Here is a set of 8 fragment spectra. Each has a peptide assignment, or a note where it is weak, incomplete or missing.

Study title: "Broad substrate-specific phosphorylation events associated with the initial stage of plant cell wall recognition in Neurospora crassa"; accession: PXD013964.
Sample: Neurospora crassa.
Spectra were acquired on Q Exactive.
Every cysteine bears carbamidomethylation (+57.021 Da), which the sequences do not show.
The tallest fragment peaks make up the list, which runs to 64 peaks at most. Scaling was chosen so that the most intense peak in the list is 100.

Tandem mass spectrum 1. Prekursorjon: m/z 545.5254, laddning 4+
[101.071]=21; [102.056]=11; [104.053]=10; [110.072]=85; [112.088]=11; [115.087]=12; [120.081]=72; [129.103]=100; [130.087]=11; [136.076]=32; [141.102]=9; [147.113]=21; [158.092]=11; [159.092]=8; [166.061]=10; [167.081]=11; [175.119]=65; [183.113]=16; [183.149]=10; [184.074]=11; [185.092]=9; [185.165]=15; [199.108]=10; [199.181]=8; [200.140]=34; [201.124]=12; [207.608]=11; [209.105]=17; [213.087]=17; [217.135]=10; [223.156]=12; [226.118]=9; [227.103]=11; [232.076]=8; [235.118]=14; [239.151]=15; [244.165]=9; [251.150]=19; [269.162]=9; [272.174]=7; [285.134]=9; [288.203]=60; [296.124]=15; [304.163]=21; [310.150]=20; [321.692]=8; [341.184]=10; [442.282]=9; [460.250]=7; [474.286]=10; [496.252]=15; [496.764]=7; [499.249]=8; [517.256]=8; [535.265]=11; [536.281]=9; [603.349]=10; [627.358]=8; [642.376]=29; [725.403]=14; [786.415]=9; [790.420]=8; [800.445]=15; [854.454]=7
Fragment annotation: nothing assigned
Leading candidate: no peptide assigned

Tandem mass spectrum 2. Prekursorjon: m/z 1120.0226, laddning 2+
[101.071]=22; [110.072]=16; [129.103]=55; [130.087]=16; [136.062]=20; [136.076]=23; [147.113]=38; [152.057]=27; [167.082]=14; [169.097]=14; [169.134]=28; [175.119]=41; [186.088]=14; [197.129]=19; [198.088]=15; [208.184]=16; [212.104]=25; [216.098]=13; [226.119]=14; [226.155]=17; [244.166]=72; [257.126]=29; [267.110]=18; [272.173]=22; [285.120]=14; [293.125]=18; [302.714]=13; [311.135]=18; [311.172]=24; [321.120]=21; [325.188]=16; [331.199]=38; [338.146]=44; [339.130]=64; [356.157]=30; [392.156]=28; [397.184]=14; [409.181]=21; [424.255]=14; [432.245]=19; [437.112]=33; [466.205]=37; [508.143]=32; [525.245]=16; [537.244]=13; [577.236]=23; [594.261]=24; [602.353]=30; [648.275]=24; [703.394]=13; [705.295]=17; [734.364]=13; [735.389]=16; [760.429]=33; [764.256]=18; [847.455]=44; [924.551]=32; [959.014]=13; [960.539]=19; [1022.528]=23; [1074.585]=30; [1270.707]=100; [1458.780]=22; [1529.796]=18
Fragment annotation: 147.113 y1 +K | 244.166 y2 +P | 331.199 y3 +S | 432.245 y4 +T | 602.353 y6 +GL | 703.394 y7 +T | 760.429 y8 +G | 847.455 y9 +S | 960.539 y10 +L | 1074.585 y11 +N | 1270.707 y13 +PV | 1458.780 y15 +GM | 1529.796 y16 +A | 216.098 b2 +QS | 129.103 y1-H2O | 130.087 y1-NH3 | 226.155 y2-H2O | 198.088 b2-H2O | 285.120 b3-H3PO4 | 356.157 b4-H3PO4 | 437.112 b4-NH3 | 508.143 b5-NH3 | 764.256 b8-NH3 | 101.071 a1 | 169.134 internal PV-CO | 186.088 internal GQ | 197.129 internal PV | 257.126 internal AGQ | 311.172 internal PVN | 424.255 internal PVNL
Leading candidate: QSS[+79.9663]AAGQAGMPVNLSGTGLTSPK
Confidence: 0.65
Alternative assignments: QS[+79.9663]SAAGQAGMPVNLSGTGLTSPK, probability 0.30
The fragments leave the site open.

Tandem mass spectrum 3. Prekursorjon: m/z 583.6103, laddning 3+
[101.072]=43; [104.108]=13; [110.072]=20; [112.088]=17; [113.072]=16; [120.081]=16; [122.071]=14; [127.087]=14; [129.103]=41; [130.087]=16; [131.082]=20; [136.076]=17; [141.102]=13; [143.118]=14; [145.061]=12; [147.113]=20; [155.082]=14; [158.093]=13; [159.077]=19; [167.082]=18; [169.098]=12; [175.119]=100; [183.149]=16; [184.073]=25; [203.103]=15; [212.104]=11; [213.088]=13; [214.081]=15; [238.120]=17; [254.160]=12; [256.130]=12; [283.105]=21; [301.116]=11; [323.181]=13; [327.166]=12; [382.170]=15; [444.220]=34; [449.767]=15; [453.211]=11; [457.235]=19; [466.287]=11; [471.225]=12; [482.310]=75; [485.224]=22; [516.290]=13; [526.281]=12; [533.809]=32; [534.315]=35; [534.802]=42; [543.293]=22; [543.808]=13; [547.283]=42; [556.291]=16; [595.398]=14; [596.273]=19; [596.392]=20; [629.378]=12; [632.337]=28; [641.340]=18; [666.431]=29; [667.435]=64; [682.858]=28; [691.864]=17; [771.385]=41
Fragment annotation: 175.119 y1 +R | 444.220 y4 +GPD | 543.293 y5 +V | 771.385 y7 +PM | 596.273 y10^2 +PRS[+79.9663] | 159.077 b2 +AS | 158.093 y1-NH3 | 547.283 y10-H3PO4^2 | 632.337 y12-H3PO4^2 | 682.858 y13-H3PO4^2 | 131.082 a2 | 101.072 imm Q | 112.088 imm R-NH3
Leading candidate: ASQTGIPRS[+79.9663]PMVGPDR
Confidence: 0.90
Alternative assignments: none
Mods: phosphorylation on S9 | Monoisotopic mass: 1747.8077 Da | Share of listed intensity explained: 30% | Order not fixed by the main ion series: A1-S2, Q3-I6, P7-S9, P10-M11, G13-D15

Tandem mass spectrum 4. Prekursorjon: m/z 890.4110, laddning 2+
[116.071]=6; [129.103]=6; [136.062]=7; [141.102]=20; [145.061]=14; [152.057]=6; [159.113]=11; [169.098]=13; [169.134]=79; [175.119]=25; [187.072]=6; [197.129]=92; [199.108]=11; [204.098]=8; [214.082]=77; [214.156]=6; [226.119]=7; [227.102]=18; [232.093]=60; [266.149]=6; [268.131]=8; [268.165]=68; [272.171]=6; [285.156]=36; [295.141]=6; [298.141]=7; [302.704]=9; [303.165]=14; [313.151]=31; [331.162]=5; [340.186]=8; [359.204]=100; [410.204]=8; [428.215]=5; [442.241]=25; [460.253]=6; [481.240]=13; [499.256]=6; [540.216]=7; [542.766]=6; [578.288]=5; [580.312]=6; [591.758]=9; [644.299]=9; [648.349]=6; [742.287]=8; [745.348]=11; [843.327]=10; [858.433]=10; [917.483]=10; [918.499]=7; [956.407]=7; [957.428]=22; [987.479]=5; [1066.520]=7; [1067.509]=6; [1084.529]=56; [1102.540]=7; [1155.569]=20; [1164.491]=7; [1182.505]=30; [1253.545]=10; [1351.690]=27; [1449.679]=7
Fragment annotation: 175.119 y1 +R | 359.204 y3 +PS | 540.216 y4 +T[+79.9663] | 843.327 y7 +TSD | 956.407 y8 +L | 1182.505 y10 +PE | 591.758 y10^2 | 1253.545 y11 +A | 145.061 b2 +SG | 232.093 b3 +S | 331.162 b4 +V | 428.215 b5 +P | 442.241 y4-H3PO4 | 644.299 y6-H3PO4 | 745.348 y7-H3PO4 | 858.433 y8-H3PO4 | 987.479 y9-H3PO4 | 1084.529 y10-H3PO4 | 1164.491 y10-H2O | 542.766 y10-H3PO4^2 | 1155.569 y11-H3PO4 | 578.288 y11-H3PO4^2 | 1351.690 y13-H3PO4 | 214.082 b3-H2O | 313.151 b4-H2O | 410.204 b5-H2O | 580.312 b7-H2O | 204.098 a3 | 303.165 a4 | 141.102 internal AP-CO | 169.098 internal AP | 169.134 internal VP-CO | 197.129 internal VP | 199.108 internal PE-CO | 227.102 internal PE | 268.165 internal PVA | 298.141 internal APE | 340.186 internal PEL
Leading candidate: SGSVPVAPELTSDT[+79.9663]PSR
Confidence: 0.90
Alternative assignments: SGSVPVAPELTS[+79.9663]DTPSR, probability 0.05
The fragments leave the site open.
Mods: phosphorylation on T14 | Monoisotopic mass: 1778.8088 Da | Share of listed intensity explained: 80% | Order not fixed by the main ion series: S1-G2, P8-E9, T11-D13, P15-S16

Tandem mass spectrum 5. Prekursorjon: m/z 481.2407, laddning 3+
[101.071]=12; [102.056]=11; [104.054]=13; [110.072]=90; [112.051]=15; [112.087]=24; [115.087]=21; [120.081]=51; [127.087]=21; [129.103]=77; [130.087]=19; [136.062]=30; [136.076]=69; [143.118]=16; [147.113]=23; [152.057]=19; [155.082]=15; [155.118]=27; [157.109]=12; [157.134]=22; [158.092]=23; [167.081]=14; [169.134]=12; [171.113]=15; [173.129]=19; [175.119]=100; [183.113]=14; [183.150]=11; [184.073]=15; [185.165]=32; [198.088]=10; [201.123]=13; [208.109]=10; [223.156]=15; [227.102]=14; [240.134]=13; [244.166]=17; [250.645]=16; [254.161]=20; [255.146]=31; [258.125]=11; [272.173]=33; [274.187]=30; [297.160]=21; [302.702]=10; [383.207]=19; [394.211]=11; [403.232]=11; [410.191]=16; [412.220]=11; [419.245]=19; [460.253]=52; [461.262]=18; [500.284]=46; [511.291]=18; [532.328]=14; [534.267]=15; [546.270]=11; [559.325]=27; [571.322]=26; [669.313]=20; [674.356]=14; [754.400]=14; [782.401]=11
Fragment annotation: 175.119 y1 +R | 274.187 y2 +V | 403.232 y3 +E | 500.284 y4 +P | 250.645 y4^2 | 571.322 y5 +A | 157.109 y1-H2O | 158.092 y1-NH3 | 183.113 b2-H3PO4 | 240.134 b3-H3PO4 | 412.220 b5-H3PO4 | 511.291 b6-H3PO4 | 674.356 b7-H3PO4 | 102.056 imm E | 112.087 imm R-NH3 | 136.076 imm Y
Leading candidate: S[+79.9663]IGTAVYVAPEVR
Confidence: 0.60
Alternative assignments: SIGT[+79.9663]AVYVAPEVR, probability 0.35
The fragments leave the site open.

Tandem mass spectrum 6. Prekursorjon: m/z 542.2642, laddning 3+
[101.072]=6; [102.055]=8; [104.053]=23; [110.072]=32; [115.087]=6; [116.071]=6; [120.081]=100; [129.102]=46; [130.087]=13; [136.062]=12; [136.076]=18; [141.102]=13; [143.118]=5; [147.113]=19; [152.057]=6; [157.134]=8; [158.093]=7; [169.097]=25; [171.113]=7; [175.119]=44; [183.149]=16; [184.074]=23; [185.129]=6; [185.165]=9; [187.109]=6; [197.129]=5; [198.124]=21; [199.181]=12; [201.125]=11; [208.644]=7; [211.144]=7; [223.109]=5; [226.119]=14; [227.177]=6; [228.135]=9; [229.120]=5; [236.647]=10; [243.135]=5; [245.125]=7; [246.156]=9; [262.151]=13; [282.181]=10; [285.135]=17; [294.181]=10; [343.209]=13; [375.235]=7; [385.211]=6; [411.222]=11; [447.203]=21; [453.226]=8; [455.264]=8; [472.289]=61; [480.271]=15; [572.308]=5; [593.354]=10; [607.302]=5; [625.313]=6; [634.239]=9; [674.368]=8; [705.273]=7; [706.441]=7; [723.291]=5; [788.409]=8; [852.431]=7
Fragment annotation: nothing assigned
Leading candidate: unassigned

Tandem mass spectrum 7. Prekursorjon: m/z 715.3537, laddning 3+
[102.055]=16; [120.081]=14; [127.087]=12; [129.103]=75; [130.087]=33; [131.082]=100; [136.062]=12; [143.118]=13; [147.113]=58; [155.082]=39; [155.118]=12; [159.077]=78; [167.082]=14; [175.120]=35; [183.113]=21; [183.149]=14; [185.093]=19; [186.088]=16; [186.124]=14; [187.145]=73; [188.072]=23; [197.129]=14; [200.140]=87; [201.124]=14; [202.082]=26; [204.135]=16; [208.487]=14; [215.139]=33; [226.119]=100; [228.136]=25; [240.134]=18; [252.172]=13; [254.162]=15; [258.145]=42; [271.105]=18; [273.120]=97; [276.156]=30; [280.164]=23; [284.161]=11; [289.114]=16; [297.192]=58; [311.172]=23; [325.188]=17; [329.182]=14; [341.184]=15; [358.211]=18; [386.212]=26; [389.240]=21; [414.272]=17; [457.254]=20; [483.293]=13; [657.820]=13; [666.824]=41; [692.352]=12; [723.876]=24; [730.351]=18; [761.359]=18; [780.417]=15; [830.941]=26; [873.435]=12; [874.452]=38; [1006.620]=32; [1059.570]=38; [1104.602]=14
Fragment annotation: 147.113 y1 +K | 276.156 y2 +E | 389.240 y3 +I | 692.352 y6 +SSE | 159.077 b2 +SA | 273.120 b3 +N | 129.103 y1-H2O | 130.087 y1-NH3 | 258.145 y2-H2O | 874.452 y8-H3PO4 | 1059.570 y10-H3PO4 | 723.876 y14-H3PO4^2 | 780.417 y15-H3PO4^2 | 830.941 y16-H3PO4^2 | 131.082 a2 | 271.105 internal SNS-H2O | 289.114 internal SNS | 311.172 internal NIT-H2O | 329.182 internal NIT | 102.055 imm E
Leading candidate: SANITISNSVGKLS[+79.9663]SSEIEK
Confidence: 0.75
Alternative assignments: SANITISNSVGKLSS[+79.9663]SEIEK, probability 0.15; SANITISNSVGKLSSS[+79.9663]EIEK, probability 0.10
The fragments leave the site open.

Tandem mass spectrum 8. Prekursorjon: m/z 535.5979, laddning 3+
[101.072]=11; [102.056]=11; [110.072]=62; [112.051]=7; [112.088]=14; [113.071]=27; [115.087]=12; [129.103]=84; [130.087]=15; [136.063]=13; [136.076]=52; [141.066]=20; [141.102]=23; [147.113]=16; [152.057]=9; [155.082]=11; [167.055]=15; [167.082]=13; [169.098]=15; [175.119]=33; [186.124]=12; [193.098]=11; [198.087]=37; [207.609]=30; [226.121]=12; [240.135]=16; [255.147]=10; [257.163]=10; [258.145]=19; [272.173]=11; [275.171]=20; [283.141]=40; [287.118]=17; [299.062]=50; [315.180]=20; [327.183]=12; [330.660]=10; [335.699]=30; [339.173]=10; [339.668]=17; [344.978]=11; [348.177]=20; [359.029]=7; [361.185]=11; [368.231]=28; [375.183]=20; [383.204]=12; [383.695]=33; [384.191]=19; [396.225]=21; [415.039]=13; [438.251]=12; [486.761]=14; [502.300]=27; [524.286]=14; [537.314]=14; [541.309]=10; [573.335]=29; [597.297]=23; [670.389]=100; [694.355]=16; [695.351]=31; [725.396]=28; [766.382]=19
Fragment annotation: 147.113 y1 +K | 275.171 y2 +Q | 502.300 y5 +GGI | 573.335 y6 +A | 670.389 y7 +P | 335.699 y7^2 | 129.103 y1-H2O | 130.087 y1-NH3 | 257.163 y2-H2O | 258.145 y2-NH3 | 327.183 y7-NH3^2 | 141.066 b2-H3PO4 | 198.087 b3-H3PO4 | 383.204 b5-H3PO4 | 695.351 b8-H3PO4 | 348.177 b8-H3PO4^2 | 766.382 b9-H3PO4 | 383.695 b9-H3PO4^2 | 226.121 internal PAG | 240.135 internal AAP | 283.141 internal PAGG | 384.191 internal PTNA | 396.225 internal PAGGI | 524.286 internal PAGGIQ | 101.072 imm Q
Leading candidate: S[+79.9663]AGGKPTNAAPAGGIQK
Confidence: 0.98
Alternative assignments: none
Mods: phosphorylation on S1 | Monoisotopic mass: 1603.7719 Da | Share of listed intensity explained: 48% | Order not fixed by the main ion series: S1-A10, G13-I15